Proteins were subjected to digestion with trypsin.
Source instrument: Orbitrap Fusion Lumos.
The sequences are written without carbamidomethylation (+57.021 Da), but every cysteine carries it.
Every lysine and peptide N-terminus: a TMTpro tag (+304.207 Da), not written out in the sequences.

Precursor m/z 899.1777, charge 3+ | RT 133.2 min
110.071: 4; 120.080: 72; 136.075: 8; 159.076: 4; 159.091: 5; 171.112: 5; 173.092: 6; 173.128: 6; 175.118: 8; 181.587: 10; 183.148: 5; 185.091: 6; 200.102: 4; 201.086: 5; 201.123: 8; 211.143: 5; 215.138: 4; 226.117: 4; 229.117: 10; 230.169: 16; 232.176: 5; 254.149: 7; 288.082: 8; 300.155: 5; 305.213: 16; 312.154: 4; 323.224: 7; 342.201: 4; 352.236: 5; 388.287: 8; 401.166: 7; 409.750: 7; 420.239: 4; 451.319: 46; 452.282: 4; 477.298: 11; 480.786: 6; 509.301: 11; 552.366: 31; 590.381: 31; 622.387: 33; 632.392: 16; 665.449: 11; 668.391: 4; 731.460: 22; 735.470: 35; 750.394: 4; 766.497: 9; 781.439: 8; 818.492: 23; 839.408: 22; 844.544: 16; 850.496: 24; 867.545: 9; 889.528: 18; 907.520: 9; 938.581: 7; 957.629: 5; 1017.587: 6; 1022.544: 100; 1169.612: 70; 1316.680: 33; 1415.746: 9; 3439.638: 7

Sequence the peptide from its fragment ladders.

Precursor (3+) at m/z 899.1777: neutral mass 2694.511 Da.

y series, reading in from the C-terminus, initial value water plus a proton (19.018):
y1 451.319: +432.301 = K(+304.21)
y2 552.366: +101.047 = T
y3 665.449: +113.083 = L/I
y4 766.497: +101.048 = T
y5 867.545: +101.048 = T
y6 938.581: +71.036 = A
Remainder from the last y ion to MH+: 1756.94 = an unresolved gap

b ladder, read from the N-terminal end, beginning with a proton (1.007):
b2 509.301: +508.294 = a gap, perhaps F + G, after taking off the terminal +304.21
b3 622.387: +113.086 = L/I
b4 735.470: +113.083 = L/I
b5 850.496: +115.026 = D
b6 907.520: +57.024 = G
b7 1022.544: +115.024 = D
b8 1169.612: +147.068 = F
b9 1316.680: +147.068 = F
b10 1415.746: +99.066 = V

The complement of y 938.581 lies 342.20 from b 1415.746: a gap, perhaps R + W

Together the steps give [508.294]LLDGDFFV[342.20]ATTLTK, with each open stretch written as its mass. L stands for leucine or isoleucine, which have the same mass.

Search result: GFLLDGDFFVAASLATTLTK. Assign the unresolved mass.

Gap 508.294 -> [TMTpro]-GF (508.297)
Gap 342.20 -> AASL (342.190)
Its calculated mass is 2694.513 Da, and the precursor gives 2694.511.

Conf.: near certain
What each peak is: 451.319 is y1; 552.366 is y2; 665.449 is y3; 766.497 is y4; 867.545 is y5; 938.581 is y6; 509.301 is b2; 622.387 is b3; 735.470 is b4; 850.496 is b5; 907.520 is b6; 1022.544 is b7; 1169.612 is b8; 1316.680 is b9; 1415.746 is b10; 159.076 is internal AS; 171.112 is internal VA; 173.092 is internal AT; 173.128 is internal SL-CO; 201.123 is internal SL; 215.138 is internal TL; 229.117 is internal LD; 288.082 is internal DGD; 342.201 is internal LLD; 401.166 is internal LDGD; 120.080 is imm(F); 305.213 is whole tag